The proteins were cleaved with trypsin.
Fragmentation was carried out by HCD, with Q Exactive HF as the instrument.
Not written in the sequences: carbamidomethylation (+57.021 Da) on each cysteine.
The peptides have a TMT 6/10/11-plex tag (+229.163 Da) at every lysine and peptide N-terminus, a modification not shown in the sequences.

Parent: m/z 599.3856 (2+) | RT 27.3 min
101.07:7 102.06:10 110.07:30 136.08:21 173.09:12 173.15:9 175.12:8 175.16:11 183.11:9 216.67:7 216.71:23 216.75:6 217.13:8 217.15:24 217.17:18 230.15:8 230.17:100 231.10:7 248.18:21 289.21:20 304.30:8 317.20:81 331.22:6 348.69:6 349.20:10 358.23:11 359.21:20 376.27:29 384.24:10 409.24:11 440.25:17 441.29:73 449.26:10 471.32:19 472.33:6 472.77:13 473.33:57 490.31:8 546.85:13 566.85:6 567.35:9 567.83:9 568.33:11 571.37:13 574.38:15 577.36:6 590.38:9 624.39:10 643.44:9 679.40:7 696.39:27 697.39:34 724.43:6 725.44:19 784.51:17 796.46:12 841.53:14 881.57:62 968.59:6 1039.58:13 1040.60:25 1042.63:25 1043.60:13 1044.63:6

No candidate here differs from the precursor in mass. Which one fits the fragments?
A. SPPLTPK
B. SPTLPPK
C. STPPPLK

A fits best. Counting the matched b and y ions gives 9 for A, 7 for B and 4 for C.

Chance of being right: 0.98
Annotation: 230.17 whole tag; 289.21 a1; 317.20 b1; 376.27 y1; 384.24 y5-17(2+); 409.24 internal PPLT; 441.29 y6(2+); 473.33 y2; 574.38 y3; 590.38 p-18(2+); 624.39 b4; 725.44 b5; 784.51 y5; 881.57 y6